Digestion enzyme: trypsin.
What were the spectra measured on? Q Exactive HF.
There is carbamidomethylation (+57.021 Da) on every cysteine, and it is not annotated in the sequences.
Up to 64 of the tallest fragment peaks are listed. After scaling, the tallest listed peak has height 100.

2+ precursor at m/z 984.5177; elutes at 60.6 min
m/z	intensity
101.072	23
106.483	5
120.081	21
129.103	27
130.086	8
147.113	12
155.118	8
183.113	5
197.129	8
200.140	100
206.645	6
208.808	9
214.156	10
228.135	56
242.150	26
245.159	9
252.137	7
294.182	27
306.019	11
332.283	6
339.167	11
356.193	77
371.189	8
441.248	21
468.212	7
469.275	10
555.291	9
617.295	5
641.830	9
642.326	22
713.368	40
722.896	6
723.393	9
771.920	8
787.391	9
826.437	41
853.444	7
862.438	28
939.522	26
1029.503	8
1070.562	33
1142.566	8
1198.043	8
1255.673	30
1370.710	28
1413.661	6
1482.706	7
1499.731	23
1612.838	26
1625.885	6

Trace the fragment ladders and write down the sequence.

Converting the precursor at m/z 984.5177 (2+) to neutral mass gives 1967.021 Da.

y series (read from the C-terminus; start 19.018, water plus a proton):
y1 147.113: +128.095 = K
y2 294.182: +147.069 = F
y3 441.248: +147.066 = F
y4 555.291: +114.043 = N
y5 642.326: +87.035 = S
y6 713.368: +71.042 = A
y7 826.437: +113.069 = L/I
y8 939.522: +113.085 = L/I
y9 1070.562: +131.040 = M
y 1370.710: +300.148 = an open gap
y 1612.838: +242.128 = a gap (could be E + L/I, or K + N, in either order)
Intact peptide (MH+) less the final y ion: 355.19 = an open gap

Start at 1.007 (a proton) and follow the b series from the N-terminus:
b2 228.135: +227.128 = a gap (could be A + R, or L/I + N, or Q + V, in either order)
b3 356.193: +128.058 = Q
b4 469.275: +113.082 = L/I
b 1029.503: +560.228 = an open gap
b 1255.673: +226.170 = maybe L/I + L/I

Joining the ladders at b 469.275 and y 1370.710: 129.05 = E

From these steps alone: {227.128}QLE{300.148}MLLASNFFK. Any L could be I.

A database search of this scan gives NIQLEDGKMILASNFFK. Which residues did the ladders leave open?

- NI: calculated 227.127, observed 227.128
- DGK: calculated 300.143, observed 300.148
The whole peptide comes to 1967.019 Da, against 1967.021 measured.

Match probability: 99%
Fragment ions: 147.113 (y(1)), 294.182 (y(2)), 441.248 (y(3)), 555.291 (y(4)), 642.326 (y(5)), 713.368 (y(6)), 826.437 (y(7)), 939.522 (y(8)), 1070.562 (y(9)), 1370.710 (y(12)), 1499.731 (y(13)), 1612.838 (y(14)), 228.135 (b(2)), 356.193 (b(3)), 469.275 (b(4)), 1029.503 (b(9)), 1142.566 (b(10)), 1255.673 (b(11)), 129.103 (y(1)-H2O), 130.086 (y(1)-NH3), 1482.706 (y(13)-NH3), 862.438 (y(15)-NH3 2+), 339.167 (b(3)-NH3), 200.140 (a(2)), 214.156 (internal-IQ-CO), 242.150 (internal-IQ), 371.189 (internal-QLE), 101.072 (immonium Q), 120.081 (immonium F)